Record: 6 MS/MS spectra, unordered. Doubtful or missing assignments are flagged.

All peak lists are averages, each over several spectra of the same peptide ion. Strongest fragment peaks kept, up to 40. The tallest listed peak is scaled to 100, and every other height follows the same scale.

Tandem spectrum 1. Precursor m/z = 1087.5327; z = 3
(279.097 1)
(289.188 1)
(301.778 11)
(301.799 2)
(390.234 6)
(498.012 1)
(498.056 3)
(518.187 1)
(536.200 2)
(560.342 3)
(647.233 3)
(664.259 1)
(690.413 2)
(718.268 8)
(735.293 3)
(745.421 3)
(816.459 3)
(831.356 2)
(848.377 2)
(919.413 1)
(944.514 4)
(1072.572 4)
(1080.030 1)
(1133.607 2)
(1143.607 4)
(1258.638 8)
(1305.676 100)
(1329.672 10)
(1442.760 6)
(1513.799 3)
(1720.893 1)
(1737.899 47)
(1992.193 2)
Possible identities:
  LLGTQY[Phospho]ISKQEYDQALADAQQANAAVTAAK, very weak
  LLGTQYISKQEY[Phospho]DQALADAQQANAAVTAAK, very weak
  LLGT[Phospho]QYISKQEYDQALADAQQANAAVTAAK, very weak
  LLGTQYIS[Phospho]KQEYDQALADAQQANAAVTAAK, very weak
Assignments, assuming the first:
- 289.188: y3
- 390.234: y4
- 536.200: internal QEYD
- 560.342: y6
- 745.421: y8
- 816.459: y9
- 944.514: y10
- 1072.572: y11
- 1080.030: y21-H2O^2
- 1143.607: y12
- 1258.638: y13
- 1329.672: y14
- 1442.760: y15
- 1513.799: y16

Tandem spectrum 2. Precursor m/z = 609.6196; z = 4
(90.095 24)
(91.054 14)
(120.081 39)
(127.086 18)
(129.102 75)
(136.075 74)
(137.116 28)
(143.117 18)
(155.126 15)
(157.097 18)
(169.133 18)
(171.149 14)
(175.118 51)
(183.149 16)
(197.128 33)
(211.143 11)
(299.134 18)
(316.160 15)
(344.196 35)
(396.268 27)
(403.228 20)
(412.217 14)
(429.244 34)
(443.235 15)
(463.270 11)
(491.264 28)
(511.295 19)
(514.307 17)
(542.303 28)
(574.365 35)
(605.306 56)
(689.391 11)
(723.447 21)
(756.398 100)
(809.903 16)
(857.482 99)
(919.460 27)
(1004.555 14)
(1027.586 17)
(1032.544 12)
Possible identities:
  PGSIVRGVVVAIDK[Label:13C(6)15N(2)]DVVLVDAGLK[Label:13C(6)15N(2)], weak
Assignments:
- 127.086: a2
- 137.116: y1-H2O
- 155.126: y1
- 396.268: y4
- 511.295: y5
- 723.447: y7

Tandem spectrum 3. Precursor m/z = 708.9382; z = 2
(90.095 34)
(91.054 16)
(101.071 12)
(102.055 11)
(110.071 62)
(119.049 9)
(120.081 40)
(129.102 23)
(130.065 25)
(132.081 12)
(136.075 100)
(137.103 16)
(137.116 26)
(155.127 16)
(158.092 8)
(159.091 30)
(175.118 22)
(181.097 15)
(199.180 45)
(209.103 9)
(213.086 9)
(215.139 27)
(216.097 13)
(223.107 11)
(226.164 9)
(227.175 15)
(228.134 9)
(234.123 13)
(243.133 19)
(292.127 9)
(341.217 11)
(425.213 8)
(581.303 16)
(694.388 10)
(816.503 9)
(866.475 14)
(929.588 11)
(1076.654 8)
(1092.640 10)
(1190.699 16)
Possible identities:
  LINFLLR[Label:13C(6)15N(4)]PDVAK[Label:13C(6)15N(2)], very strong
PTMs: a heavy SILAC label on R7 and a heavy SILAC label on K12
Assignments:
- 120.081: F immonium
- 137.116: y1-H2O
- 155.127: y1
- 199.180: a2
- 226.164: y2
- 227.175: b2
- 341.217: b3
- 816.503: y7
- 929.588: y8
- 1076.654: y9
- 1092.640: b9
- 1190.699: y10

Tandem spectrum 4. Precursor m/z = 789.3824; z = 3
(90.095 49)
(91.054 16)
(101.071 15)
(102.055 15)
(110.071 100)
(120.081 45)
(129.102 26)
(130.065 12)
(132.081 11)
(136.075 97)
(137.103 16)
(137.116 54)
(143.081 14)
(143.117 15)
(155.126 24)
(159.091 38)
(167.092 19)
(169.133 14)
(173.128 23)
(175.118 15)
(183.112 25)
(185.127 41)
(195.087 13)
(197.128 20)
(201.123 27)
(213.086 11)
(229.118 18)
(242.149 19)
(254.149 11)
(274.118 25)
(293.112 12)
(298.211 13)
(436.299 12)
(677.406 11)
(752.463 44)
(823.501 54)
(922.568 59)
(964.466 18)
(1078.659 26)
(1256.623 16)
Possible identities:
  LSANWMAAAGHPGEDAGLYEAVK[Label:13C(6)15N(2)], weak
Assignments:
- 102.055: E immonium
- 110.071: H immonium
- 136.075: Y immonium
- 137.116: y1-H2O
- 155.126: y1
- 159.091: W immonium
- 173.128: a2
- 183.112: b2-H2O
- 201.123: b2
- 242.149: internal AGL
- 254.149: b3-H2O
- 274.118: internal MAA
- 1256.623: y12

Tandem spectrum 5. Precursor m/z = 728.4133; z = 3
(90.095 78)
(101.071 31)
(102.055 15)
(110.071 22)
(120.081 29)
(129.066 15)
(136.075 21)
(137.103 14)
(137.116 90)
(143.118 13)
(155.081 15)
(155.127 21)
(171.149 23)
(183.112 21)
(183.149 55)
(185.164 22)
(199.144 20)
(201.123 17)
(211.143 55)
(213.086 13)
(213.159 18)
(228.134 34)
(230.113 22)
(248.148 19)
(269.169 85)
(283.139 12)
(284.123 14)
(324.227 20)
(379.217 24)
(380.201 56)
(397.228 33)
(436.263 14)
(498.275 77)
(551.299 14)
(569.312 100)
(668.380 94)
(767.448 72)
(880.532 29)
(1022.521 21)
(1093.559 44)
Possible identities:
  GAVETAEK[Label:13C(6)15N(2)]LDAPLIVVATQGGK[Label:13C(6)15N(2)], very strong
PTMs: a heavy SILAC label on K8 and a heavy SILAC label on K22
Assignments:
- 101.071: a2
- 102.055: E immonium
- 129.066: b2
- 137.116: y1-H2O
- 155.127: y1
- 171.149: internal VV-CO
- 183.149: internal PL-CO
- 185.164: internal IV-CO
- 199.144: internal VV
- 211.143: internal PL
- 213.159: internal IV
- 228.134: b3
- 230.113: internal TQ
- 269.169: y3
- 284.123: internal DAP
- 324.227: internal PLI
- 379.217: y4-H2O
- 380.201: y4-NH3
- 397.228: y4
- 436.263: internal K[Label:13C(6)15N(2)]LDA
- 498.275: y5
- 551.299: y6-H2O
- 569.312: y6
- 668.380: y7
- 767.448: y8
- 880.532: y9
- 1022.521: b10
- 1093.559: b11

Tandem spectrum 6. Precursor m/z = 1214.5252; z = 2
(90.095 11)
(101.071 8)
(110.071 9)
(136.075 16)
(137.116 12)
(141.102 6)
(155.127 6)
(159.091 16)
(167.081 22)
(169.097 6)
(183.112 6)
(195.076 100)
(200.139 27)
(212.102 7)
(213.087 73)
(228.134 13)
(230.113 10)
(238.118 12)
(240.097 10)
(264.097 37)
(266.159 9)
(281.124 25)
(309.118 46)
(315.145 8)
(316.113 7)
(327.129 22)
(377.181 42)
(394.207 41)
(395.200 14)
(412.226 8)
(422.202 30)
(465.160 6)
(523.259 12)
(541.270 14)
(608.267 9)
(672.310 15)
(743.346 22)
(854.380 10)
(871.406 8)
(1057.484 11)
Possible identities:
  EMNIADY[Carbamidomethyl]DAELWQAM[Carbamidomethyl]EQEK, weak
Assignments:
- 101.071: Q immonium
- 136.075: Y immonium
- 159.091: W immonium

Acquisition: The sample material stems from Escherichia coli. Precursors were fragmented using HCD.